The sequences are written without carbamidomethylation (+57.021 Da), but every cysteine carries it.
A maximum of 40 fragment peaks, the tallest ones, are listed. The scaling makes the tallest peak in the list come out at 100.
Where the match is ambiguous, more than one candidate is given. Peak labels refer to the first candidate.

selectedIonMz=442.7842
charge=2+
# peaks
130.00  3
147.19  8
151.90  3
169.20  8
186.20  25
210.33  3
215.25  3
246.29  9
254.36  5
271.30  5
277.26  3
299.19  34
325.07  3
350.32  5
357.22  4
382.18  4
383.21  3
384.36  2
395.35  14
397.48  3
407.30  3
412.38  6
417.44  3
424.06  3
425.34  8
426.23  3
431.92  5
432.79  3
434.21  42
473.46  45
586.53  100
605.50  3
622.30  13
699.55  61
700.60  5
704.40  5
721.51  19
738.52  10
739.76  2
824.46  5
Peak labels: 147.19: y1 | 169.20: b2-NH3 | 186.20: b2 | 246.29: y2 | 271.30: a3 | 299.19: b3 | 350.32: y6^2 | 395.35: b4-NH3 | 412.38: b4 | 434.21: parent-H2O^2 | 473.46: y4 | 586.53: y5 | 699.55: y6 | 700.60: y6 isotope | 721.51: b7-NH3 | 738.52: b7
Sequence: ANILNIVK
Probability: 0.99
Close rivals: none
Molecular formula: C40H73N11O11
Calculated monoisotopic mass: 883.5491 Da
Share of listed intensity explained: 81%
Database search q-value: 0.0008
From protein: Uncharacterized protein (M408DRAFT_331829, A0A0C2X4N8)
Observed mass: 883.554 Da

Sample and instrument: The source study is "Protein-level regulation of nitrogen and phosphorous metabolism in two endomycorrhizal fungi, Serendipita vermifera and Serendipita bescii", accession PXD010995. The origin of the sample is Serendipita vermifera MAFF 305830. Sample details: method: 2D LC-MS/MS, LTQ Orbitrap. For digestion, trypsin was used. The fragment scans are low resolution (about ±0.5 m/z).